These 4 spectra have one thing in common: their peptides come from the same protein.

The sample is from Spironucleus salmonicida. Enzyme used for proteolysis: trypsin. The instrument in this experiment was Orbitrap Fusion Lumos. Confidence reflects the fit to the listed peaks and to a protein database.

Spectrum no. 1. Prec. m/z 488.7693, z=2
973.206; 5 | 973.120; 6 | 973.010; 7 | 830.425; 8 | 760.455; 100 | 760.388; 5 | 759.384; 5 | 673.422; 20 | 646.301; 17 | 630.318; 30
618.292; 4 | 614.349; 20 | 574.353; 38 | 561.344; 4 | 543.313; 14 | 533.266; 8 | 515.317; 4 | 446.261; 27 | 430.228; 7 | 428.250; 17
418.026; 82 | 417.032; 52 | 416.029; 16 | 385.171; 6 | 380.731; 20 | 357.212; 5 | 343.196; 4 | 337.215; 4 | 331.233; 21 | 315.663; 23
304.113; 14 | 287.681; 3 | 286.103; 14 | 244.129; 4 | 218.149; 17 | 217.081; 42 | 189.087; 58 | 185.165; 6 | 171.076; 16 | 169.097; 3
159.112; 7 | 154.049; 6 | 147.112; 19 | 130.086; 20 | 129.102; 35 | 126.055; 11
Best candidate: SESVKDLAK
Posterior probability: 0.99
Fragment assignments: 129.102 [y1-H2O], 130.086 [y1-NH3], 147.112 [y1], 189.087 [a2], 217.081 [b2], 218.149 [y2], 244.129 [KD internal], 286.103 [b3-H2O], 287.681 [y5++], 304.113 [b3], 331.233 [y3], 337.215 [y6++], 343.196 [VKD internal], 357.212 [KDL internal], 380.731 [y7++], 385.171 [b4-H2O], 428.250 [y4-H2O], 430.228 [SVKD internal], 446.261 [y4], 574.353 [y5], 646.301 [b6], 673.422 [y6], 759.384 [b7], 760.455 [y7], 830.425 [b8]

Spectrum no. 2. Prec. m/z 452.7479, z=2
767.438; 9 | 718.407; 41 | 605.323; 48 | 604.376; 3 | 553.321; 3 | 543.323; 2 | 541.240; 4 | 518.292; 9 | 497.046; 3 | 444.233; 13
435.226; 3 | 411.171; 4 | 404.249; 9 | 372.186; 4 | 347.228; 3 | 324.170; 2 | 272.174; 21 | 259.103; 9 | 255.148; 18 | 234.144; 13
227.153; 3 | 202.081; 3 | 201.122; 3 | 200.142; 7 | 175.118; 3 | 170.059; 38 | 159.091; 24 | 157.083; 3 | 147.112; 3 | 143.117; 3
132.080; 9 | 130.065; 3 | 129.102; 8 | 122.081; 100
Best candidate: WLSNGLSK
Posterior probability: 0.99
Fragment assignments: 129.102 [y1-H2O], 147.112 [y1], 159.091 [Imm-W], 201.122 [LS internal], 202.081 [SN internal], 234.144 [y2], 259.103 [SNG internal], 272.174 [a2], 347.228 [y3], 372.186 [LSNG internal], 404.249 [y4], 444.233 [prec-NH3++], 518.292 [y5], 541.240 [b5-NH3], 605.323 [y6], 718.407 [y7]

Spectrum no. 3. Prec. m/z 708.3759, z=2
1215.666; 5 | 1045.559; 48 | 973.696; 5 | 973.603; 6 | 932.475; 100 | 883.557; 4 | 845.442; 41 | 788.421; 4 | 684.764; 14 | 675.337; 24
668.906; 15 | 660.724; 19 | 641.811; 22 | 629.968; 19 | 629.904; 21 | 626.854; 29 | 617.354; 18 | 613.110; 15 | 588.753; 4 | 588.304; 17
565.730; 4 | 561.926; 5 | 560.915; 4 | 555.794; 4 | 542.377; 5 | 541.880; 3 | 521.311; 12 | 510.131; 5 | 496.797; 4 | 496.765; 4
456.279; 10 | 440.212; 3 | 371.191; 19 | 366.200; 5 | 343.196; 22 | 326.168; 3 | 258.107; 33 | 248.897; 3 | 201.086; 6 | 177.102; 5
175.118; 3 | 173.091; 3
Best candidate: AEGLISGLSGEQVR
Posterior probability: 0.99
Fragment assignments: 173.091 [a2], 175.118 [y1], 201.086 [b2], 258.107 [b3], 343.196 [a4], 371.191 [b4], 588.304 [y5], 675.337 [y6], 788.421 [y7], 845.442 [y8], 932.475 [y9], 1045.559 [y10], 1215.666 [y12]

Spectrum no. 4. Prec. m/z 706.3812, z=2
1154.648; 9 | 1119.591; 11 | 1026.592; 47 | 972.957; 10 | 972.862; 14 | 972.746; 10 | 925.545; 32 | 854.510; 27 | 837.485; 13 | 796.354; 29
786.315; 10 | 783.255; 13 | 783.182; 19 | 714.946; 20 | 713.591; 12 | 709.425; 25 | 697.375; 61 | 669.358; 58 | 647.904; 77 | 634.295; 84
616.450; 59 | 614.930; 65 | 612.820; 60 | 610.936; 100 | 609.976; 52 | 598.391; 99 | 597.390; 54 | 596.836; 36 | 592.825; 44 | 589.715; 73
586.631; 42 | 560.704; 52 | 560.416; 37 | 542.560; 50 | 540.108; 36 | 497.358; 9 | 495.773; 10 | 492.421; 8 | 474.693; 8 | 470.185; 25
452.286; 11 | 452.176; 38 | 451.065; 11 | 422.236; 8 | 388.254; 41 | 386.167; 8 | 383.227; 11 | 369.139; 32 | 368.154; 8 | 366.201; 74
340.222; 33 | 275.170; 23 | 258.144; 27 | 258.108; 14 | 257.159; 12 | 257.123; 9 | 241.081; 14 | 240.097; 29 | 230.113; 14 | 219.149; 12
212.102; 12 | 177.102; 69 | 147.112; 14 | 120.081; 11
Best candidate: QEQTAQQPILQK
Posterior probability: 0.99
Fragment assignments: 147.112 [y1], 230.113 [a2], 240.097 [b2-H2O], 241.081 [b2-NH3], 257.159 [y2-H2O], 258.108 [b2], 258.144 [y2-NH3], 275.170 [y2], 368.154 [b3-H2O], 369.139 [b3-NH3], 386.167 [b3], 388.254 [y3], 452.286 [QPIL internal], 470.185 [b4-NH3], 598.391 [y5], 697.375 [prec-H2O++], 709.425 [y6-NH3], 796.354 [b7-H2O], 837.485 [y7-NH3], 854.510 [y7], 925.545 [y8], 1026.592 [y9], 1154.648 [y10]

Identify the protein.
Dynein heavy chain (SS50377_11591, V6LUK7).